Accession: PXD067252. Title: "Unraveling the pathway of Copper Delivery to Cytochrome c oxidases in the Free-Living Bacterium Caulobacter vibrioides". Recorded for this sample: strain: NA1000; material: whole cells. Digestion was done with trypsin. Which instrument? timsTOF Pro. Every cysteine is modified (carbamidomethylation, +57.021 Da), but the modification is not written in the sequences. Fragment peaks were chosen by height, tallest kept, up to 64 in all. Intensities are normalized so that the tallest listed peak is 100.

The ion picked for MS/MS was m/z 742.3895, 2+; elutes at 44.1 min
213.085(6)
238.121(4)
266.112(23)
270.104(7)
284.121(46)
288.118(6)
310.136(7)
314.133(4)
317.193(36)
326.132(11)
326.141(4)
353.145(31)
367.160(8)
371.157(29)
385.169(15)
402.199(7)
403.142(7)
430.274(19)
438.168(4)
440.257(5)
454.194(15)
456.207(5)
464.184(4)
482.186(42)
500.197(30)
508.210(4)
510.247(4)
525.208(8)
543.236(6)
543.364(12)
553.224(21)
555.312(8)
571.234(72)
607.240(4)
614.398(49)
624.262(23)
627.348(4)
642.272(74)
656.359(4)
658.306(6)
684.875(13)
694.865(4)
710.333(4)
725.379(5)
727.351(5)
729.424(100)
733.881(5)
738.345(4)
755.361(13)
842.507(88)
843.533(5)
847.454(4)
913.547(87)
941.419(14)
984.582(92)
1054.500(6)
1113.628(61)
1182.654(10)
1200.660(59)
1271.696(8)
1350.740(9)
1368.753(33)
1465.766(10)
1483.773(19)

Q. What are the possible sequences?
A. DPASEAALDALLAAR - 99%

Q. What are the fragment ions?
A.
317.193 → y3
430.274 → y4
543.364 → y5
614.398 → y6
729.424 → y7
842.507 → y8
913.547 → y9
984.582 → y10
1113.628 → y11
1200.660 → y12
1271.696 → y13
1368.753 → y14
684.875 → y14++
213.085 → b2
284.121 → b3
371.157 → b4
500.197 → b5
571.234 → b6
642.272 → b7
755.361 → b8
941.419 → b10
1054.500 → b11
1182.654 → y12-H2O
627.348 → y13-H2O++
1350.740 → y14-H2O
266.112 → b3-H2O
353.145 → b4-H2O
482.186 → b5-H2O
553.224 → b6-H2O
624.262 → b7-H2O
733.881 → precursor-NH3++
1483.773 → precursor
288.118 → internal-ASE
385.169 → internal-PASE
456.207 → internal-PASEA

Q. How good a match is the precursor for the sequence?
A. The computed m/z is 742.3912; the error is therefore -2.3 ppm.

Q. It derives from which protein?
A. Adenosylmethionine-8-amino-7-oxononanoate aminotransferase (bioA, A0A0H3C742), residues 182 to 196.